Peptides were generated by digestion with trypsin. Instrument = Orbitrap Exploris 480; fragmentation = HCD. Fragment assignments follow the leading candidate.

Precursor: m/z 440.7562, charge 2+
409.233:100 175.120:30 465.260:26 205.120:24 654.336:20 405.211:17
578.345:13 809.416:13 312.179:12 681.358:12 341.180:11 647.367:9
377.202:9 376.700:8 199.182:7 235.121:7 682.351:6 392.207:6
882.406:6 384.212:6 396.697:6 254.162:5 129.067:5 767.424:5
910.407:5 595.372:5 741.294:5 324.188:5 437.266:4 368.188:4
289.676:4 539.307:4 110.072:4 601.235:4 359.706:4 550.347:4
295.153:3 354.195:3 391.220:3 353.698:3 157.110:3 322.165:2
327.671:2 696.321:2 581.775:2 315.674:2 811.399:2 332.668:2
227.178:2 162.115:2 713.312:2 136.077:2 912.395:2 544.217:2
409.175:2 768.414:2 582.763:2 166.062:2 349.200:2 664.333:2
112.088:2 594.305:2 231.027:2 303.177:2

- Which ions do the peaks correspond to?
  175.120 is y1; 303.177 is y3; 539.307 is y5; 654.336 is y6; 327.671 is y6^2; 767.424 is y7; 384.212 is y7^2; 227.178 is b2; 353.698 is b7^2; 157.110 is y1-H2O; 324.188 is b3-H2O; 199.182 is a2; 110.072 is imm H; 112.088 is imm R-NH3

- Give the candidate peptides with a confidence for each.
  IIDVHAGR
Posterior probability: 95%

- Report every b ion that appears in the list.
  b2 and b7.

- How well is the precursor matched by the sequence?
  Since the calculated m/z is 440.7536, the error works out to +5.9 ppm.

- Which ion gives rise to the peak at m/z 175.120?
  It is y1 at m/z 175.120: the last residue (R), charge 1+.